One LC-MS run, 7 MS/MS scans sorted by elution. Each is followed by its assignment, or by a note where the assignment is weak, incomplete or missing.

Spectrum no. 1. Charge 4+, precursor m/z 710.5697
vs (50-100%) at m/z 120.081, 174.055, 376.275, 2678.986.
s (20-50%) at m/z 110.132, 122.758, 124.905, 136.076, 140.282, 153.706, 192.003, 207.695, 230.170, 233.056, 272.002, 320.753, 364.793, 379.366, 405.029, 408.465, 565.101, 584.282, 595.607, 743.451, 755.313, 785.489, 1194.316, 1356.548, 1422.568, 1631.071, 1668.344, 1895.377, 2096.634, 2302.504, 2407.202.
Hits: unassigned
Neutral mass: 2838.250 Da

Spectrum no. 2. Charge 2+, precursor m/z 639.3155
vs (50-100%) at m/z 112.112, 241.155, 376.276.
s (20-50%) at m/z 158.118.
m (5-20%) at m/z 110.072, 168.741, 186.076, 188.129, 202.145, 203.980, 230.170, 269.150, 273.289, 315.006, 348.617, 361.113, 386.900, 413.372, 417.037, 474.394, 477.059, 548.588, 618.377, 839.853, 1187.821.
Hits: none found
Neutral mass: 1276.616 Da

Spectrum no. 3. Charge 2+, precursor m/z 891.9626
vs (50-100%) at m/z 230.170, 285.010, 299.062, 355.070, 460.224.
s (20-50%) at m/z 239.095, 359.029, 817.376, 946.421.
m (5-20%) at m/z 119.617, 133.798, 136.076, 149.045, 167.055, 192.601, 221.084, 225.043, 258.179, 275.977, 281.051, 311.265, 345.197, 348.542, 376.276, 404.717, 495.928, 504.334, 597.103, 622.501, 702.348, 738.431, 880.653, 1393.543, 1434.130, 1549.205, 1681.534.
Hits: unassigned
Neutral mass: 1781.911 Da

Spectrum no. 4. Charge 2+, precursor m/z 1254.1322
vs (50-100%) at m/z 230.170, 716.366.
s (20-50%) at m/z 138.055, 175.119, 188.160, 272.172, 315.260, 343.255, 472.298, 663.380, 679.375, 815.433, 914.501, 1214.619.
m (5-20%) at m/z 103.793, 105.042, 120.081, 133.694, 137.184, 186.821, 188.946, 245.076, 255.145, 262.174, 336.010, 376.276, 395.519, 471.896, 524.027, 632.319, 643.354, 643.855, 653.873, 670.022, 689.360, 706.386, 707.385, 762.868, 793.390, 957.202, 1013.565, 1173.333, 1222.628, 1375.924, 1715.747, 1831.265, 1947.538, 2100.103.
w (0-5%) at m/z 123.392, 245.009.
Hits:
1) [TMT6plex]-IEEDVVVTDSGM[Oxidation]ELLTC[Carbamidomethyl]VPR, probability 90%
Error: +0.0 ppm; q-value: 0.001; Taxon: Mus musculus; Neutral mass: 2506.250 Da
Fragment ions: 716.366: b4; 230.170: whole tag; 815.433: b5; 343.255: b1; 175.119: y1; 914.501: b6; 315.260: a1; 472.298: b2; 272.172: y2; 1214.619: y11-CH4SO; 1013.565: b7; 255.145: y2-NH3; 632.319: y5; 245.076: internal ED

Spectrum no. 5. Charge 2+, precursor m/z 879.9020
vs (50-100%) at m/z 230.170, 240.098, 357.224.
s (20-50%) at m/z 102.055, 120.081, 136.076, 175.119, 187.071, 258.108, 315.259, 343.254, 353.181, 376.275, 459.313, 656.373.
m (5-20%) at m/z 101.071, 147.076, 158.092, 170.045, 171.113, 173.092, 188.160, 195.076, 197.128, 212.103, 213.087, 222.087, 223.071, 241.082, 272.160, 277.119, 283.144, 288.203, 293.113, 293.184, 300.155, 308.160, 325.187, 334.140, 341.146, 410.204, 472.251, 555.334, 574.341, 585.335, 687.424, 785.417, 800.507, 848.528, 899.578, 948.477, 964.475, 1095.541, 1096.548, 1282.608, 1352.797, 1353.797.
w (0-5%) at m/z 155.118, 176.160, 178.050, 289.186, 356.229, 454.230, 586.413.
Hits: no peptide assigned
Neutral mass: 1757.789 Da

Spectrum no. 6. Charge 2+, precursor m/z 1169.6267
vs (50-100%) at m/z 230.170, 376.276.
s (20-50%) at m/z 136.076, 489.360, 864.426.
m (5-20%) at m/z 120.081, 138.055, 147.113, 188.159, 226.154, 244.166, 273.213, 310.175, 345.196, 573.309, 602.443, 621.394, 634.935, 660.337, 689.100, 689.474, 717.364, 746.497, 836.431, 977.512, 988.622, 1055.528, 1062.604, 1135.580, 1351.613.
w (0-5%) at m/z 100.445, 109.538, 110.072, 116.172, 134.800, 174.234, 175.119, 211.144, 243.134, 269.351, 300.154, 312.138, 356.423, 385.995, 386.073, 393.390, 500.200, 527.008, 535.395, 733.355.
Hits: unknown
Neutral mass: 2337.239 Da

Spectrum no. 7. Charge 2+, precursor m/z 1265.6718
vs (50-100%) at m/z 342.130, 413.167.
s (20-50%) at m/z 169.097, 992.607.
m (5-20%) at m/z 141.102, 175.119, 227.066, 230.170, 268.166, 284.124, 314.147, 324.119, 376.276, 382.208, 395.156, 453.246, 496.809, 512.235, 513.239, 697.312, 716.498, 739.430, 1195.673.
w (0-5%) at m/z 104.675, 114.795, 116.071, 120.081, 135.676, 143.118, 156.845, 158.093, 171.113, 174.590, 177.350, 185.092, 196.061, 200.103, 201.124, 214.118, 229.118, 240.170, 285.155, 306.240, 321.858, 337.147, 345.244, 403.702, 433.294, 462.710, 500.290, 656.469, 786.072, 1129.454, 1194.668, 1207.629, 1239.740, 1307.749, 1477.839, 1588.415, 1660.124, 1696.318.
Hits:
1) [Acetyl]-SDPAVNAQLDGIISDFEALK[TMT6plex]R, probability 99%
Error: +0.5 ppm; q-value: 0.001; Taxon: Mus musculus; Neutral mass: 2529.329 Da
Fragment ions: 342.130: b3; 413.167: b4; 169.097: internal PA; 992.607: y6; 230.170: whole tag; 716.498: y4; 739.430: y11^2; 268.166: internal PAV; 382.208: internal PAVN; 453.246: internal PAVNA; 141.102: internal PA-CO; 512.235: b5; 284.124: internal DPA; 395.156: b4-H2O; 324.119: b3-H2O; 697.312: b7; 314.147: internal NAQ; 175.119: y1; 227.066: b2-H2O; 285.155: internal AVN; 120.081: imm F; 1307.749: y9; 1194.668: y8; 143.118: internal AV-CO; 214.118: internal VN; 171.113: internal AV; 200.103: internal AQ; 229.118: internal LD; 158.093: y1-NH3; 201.124: internal IS

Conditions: Species: Mus musculus. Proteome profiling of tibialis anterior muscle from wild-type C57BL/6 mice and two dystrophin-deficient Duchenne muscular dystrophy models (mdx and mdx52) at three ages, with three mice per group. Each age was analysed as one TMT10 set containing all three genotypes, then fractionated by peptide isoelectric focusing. Conditions of this sample: strain: C57BL/6 background; material: tibialis anterior muscle; health: mixed: healthy and Duchenne muscular dystrophy models; multiplexed genotypes: wild type, mdx, mdx52 (3 mice each); fraction: IEF fraction 03. Cleavage enzyme: trypsin. MS2 spectra: HCD, acquired on Q Exactive.